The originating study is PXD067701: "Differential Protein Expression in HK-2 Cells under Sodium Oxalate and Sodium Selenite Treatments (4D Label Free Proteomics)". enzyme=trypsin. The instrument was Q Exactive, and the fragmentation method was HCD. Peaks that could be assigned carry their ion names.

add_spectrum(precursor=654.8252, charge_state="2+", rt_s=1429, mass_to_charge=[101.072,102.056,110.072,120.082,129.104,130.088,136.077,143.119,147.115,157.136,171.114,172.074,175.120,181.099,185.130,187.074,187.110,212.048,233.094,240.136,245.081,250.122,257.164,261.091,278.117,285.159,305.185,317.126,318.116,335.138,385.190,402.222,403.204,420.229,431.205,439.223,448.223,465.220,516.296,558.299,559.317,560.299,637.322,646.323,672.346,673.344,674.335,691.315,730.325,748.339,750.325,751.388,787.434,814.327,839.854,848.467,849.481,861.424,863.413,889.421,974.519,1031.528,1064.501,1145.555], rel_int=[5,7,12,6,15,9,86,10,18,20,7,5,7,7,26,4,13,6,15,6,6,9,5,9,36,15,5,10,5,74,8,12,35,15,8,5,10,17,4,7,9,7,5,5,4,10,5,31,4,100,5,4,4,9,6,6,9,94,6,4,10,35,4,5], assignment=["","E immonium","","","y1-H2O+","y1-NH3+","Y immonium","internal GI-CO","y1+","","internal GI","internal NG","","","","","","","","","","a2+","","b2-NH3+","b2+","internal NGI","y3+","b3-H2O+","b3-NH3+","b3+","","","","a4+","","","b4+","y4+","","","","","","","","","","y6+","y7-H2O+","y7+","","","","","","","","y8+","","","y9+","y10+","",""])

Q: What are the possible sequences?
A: YNGILGPEC(cam)GTK
Match probability: 0.99